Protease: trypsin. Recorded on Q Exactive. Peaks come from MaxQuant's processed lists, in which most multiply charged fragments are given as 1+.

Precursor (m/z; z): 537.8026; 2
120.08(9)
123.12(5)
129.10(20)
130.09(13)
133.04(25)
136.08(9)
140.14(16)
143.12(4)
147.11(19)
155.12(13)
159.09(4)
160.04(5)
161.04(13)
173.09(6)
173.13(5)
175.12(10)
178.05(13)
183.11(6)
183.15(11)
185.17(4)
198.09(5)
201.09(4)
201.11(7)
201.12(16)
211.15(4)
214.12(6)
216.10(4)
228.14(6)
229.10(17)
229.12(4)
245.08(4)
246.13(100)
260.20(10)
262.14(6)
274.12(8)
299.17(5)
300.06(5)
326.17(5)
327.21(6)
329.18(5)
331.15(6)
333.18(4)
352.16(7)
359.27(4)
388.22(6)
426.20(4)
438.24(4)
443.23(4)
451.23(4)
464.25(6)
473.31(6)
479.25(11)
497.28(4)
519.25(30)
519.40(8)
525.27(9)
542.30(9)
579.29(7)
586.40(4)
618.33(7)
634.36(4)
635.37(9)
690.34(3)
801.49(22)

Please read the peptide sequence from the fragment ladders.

The uncharged mass of the precursor at m/z 537.8026 (2+) is 1073.591 Da.

y-ion series, C-terminus onward, starting at 19.018 (water plus a proton):
y1 147.11: +128.09 = K
y2 260.20: +113.09 = L/I
y3 359.27: +99.07 = V
y4 473.31: +114.04 = N
y5 586.40: +113.09 = L/I
y 801.49: +215.09 = tentatively N + T, or Q + S, order unknown
Last y -> MH+ (whole peptide): 273.11 = tentatively C(+57.02) + L/I, or S + W, order unknown

b series, N-terminal end first, starting from the mass of a proton (1.007):
b2 274.12: +273.11 = tentatively C(+57.02) + L/I, or S + W, order unknown
b3 331.15: +57.03 = G

From b 331.15, y 586.40 and the neutral mass: 158.06 = tentatively A + S, or G + T, order unknown

Result: <273.11>G<158.06>LNVLK, incomplete where a mass is shown. L is written for L/I.

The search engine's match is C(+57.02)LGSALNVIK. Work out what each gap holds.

273.11 = C(+57.02)L (calculated 273.115)
158.06 = SA (calculated 158.069)
Calculated mass 1073.590 Da; observed 1073.591 Da.

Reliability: confident
Labelled peaks:
ion	m/z
y1-H2O	129.10
y1-NH3	130.09
a1	133.04
y1	147.11
int. GSA-H2O	198.09
int. GSA	216.10
a2	246.13
y2	260.20
b2	274.12
int. ALN	299.17
int. LNV	327.21
int. LGSA	329.18
b3	331.15
y3	359.27
y4	473.31
y5	586.40
y8	801.49